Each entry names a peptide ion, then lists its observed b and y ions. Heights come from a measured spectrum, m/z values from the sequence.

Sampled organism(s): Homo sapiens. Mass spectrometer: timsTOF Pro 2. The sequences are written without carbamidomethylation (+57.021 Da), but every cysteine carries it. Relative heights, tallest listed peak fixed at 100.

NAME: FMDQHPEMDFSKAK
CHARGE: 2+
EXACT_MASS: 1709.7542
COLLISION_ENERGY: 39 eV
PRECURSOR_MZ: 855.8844
mz;Relative intensity;Ion
346.245;100.0;y3
522.202;68.5;b4
580.345;82.7;y5
659.261;77.1;b5
826.413;30.7;y7
1016.396;57.5;b8
1052.508;37.8;y9
1131.423;82.7;b9
1189.567;40.9;y10
1317.626;26.0;y11
1432.653;40.2;y12
1493.619;52.0;b12
END

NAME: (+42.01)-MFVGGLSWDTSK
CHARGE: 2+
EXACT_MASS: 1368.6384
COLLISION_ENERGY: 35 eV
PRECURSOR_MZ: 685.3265
mz;Relative intensity;Ion
335.193;28.1;y3
420.195;25.8;b3
450.219;13.7;y4
477.217;22.9;b4
534.238;68.7;b5
636.299;22.4;y5
647.322;17.9;b6
723.331;19.7;y6
836.415;29.7;y7
893.436;22.4;y8
920.433;21.1;b8
950.458;100.0;y9
END

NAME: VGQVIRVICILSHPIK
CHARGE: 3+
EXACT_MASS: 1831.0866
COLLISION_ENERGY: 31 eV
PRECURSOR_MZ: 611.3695
mz;Relative intensity;Ion
260.197;5.3;y2
285.156;25.2;b3
291.174;12.5;y5^2+
327.208;10.8;b6^2+
347.716;9.1;y6^2+
357.250;32.6;y3
376.742;18.5;b7^2+
384.224;12.0;b4
404.258;9.4;y7^2+
433.285;7.9;b8^2+
484.273;11.0;y8^2+
494.309;7.4;y4
497.308;7.7;b5
513.300;16.0;b9^2+
540.815;4.9;y9^2+
569.842;5.4;b10^2+
581.341;26.2;y5
590.350;6.2;y10^2+
626.384;4.9;b11^2+
653.409;14.5;b6
668.400;23.0;y11^2+
669.900;5.0;b12^2+
694.425;34.9;y6
724.942;66.5;y12^2+
738.429;2.6;b13^2+
752.478;34.9;b7
774.476;51.6;y13^2+
786.956;4.5;b14^2+
807.509;36.4;y7
838.506;33.7;y14^2+
843.498;12.3;b15^2+
865.562;13.7;b8
867.016;100.0;y15^2+
967.539;35.0;y8
1025.592;10.7;b9
1080.623;4.5;y9
1138.677;5.3;b10
1179.692;2.8;y10
1251.761;2.5;b11
1338.793;0.9;b12
END

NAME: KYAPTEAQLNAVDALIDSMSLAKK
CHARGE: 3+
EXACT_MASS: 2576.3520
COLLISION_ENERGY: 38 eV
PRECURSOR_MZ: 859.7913
mz;Relative intensity;Ion
275.208;60.8;y2
292.166;69.8;b2
363.203;50.8;b3
382.720;100.0;y7^2+
445.224;43.9;b8^2+
459.329;30.7;y4
460.255;57.1;b4
501.766;65.6;b9^2+
546.361;31.7;y5
553.318;47.6;y10^2+
558.788;37.6;b10^2+
561.303;57.1;b5
588.836;67.2;y11^2+
594.306;46.6;b11^2+
643.841;50.2;b12^2+
646.350;34.4;y12^2+
677.401;53.4;y6
690.346;36.0;b6
701.354;78.3;b13^2+
736.873;58.2;b14^2+
764.433;70.9;y7
793.415;49.2;b15^2+
844.966;32.3;y16^2+
849.957;43.4;b16^2+
879.460;79.9;y8
889.441;45.0;b8
944.514;32.8;y18^2+
992.544;69.8;y9
1002.525;43.4;b9
1060.022;39.2;b20^2+
1105.629;42.8;y10
1108.086;61.4;y21^2+
1143.604;42.3;y22^2+
1176.666;44.4;y11
1187.605;31.7;b11
1216.130;42.8;b23^2+
1225.136;49.2;y23^2+
1286.674;19.6;b12
1291.693;19.6;y12
1390.761;12.2;y13
1401.701;17.5;b13
1461.798;40.7;y14
1472.738;26.5;b14
END

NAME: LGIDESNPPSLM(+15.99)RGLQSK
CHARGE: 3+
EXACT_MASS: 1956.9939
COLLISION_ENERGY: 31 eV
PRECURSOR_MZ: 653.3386
mz;Relative intensity;Ion
284.197;54.9;b3
399.224;38.3;b4
615.298;32.8;b6
780.396;32.8;y14^2+
837.909;24.1;y15^2+
894.451;100.0;y16^2+
END

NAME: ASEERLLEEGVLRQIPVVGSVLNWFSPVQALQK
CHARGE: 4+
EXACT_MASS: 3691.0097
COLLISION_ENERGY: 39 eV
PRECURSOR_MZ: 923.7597
mz;Relative intensity;Ion
392.240;73.8;y7^2+
509.290;98.0;y9^2+
602.330;56.4;y10^2+
783.472;100.0;y7
862.471;88.6;b15^2+
870.504;57.7;y8
936.523;40.3;y17^2+
960.531;96.0;b17^2+
1017.573;40.9;y9
1057.516;84.6;b9
1082.092;64.5;b20^2+
1131.626;45.6;b21^2+
1188.168;54.3;b22^2+
1203.652;43.6;y10
1213.606;26.2;b11
1245.190;78.5;b23^2+
1317.695;26.9;y11
1338.229;45.6;b24^2+
1411.764;66.5;b25^2+
END

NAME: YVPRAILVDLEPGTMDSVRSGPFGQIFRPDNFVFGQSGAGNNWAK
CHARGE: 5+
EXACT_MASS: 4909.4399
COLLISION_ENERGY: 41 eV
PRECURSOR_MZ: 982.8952
mz;Relative intensity;Ion
218.150;13.0;y2
263.139;15.9;b2
350.711;0.8;b6^2+
380.690;6.4;y7^2+
404.229;13.8;y3
407.253;9.0;b7^2+
409.201;7.5;y8^2+
452.717;39.7;y9^2+
456.787;21.6;b8^2+
514.300;48.9;b9^2+
516.293;7.4;b4
516.747;20.9;y10^2+
518.272;11.5;y4
545.257;24.7;y11^2+
570.842;45.4;b10^2+
587.330;9.9;b5
618.791;40.4;y12^2+
632.315;16.3;y5
635.364;44.2;b11^2+
668.326;7.5;y13^2+
683.890;6.6;b12^2+
689.337;72.7;y6
700.414;13.3;b6
712.401;5.7;b13^2+
760.374;31.4;y7
762.925;4.5;b14^2+
813.498;17.0;b7
817.395;100.0;y8
828.445;3.9;b15^2+
885.958;11.5;b16^2+
904.427;81.1;y9
904.921;3.9;y17^2+
912.567;21.6;b8
929.474;6.1;b17^2+
979.009;7.2;b18^2+
982.972;2.0;y18^2+
1027.594;45.6;b9
1032.486;21.0;y10
1056.506;5.4;y19^2+
1057.059;4.3;b19^2+
1089.507;19.5;y11
1100.575;5.8;b20^2+
1113.048;8.7;y20^2+
1129.086;1.7;b21^2+
1140.678;11.8;b10
1177.077;7.8;y21^2+
1177.612;4.6;b22^2+
1205.588;4.9;y22^2+
1236.576;26.0;y12
1251.146;3.8;b23^2+
1269.720;64.7;b11
1279.122;5.8;y23^2+
1279.657;4.5;b24^2+
1327.649;5.4;y24^2+
1335.644;6.8;y13
1343.687;3.4;b25^2+
1356.159;3.0;y25^2+
1399.675;1.5;y26^2+
1400.229;6.3;b26^2+
1423.794;4.8;b13
1596.755;4.5;y15
END

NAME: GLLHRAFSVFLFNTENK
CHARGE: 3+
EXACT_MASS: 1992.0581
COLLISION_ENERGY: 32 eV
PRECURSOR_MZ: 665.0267
mz;Relative intensity;Ion
261.156;50.0;y2
284.197;22.4;b3
324.701;33.0;b6^2+
376.682;22.2;y6^2+
390.198;22.9;y3
398.235;29.4;b7^2+
421.256;30.7;b4
433.224;44.6;y7^2+
441.751;40.2;b8^2+
491.246;34.8;y4
491.285;88.7;b9^2+
506.759;31.2;y8^2+
556.293;33.5;y9^2+
564.819;56.2;b10^2+
577.357;18.8;b5
605.289;26.8;y5
621.361;44.1;b11^2+
648.394;21.7;b6
694.896;33.3;b12^2+
751.917;14.2;b13^2+
752.357;100.0;y6
786.912;8.0;y13^2+
795.462;17.0;b7
855.442;35.3;y14^2+
865.441;52.1;y7
866.962;31.4;b15^2+
882.494;21.4;b8
911.984;27.1;y15^2+
923.984;26.3;b16^2+
981.563;18.0;b9
1012.510;34.5;y8
1111.578;8.2;y9
1128.631;22.9;b10
1198.610;11.1;y10
1241.715;15.0;b11
1388.784;15.0;b12
END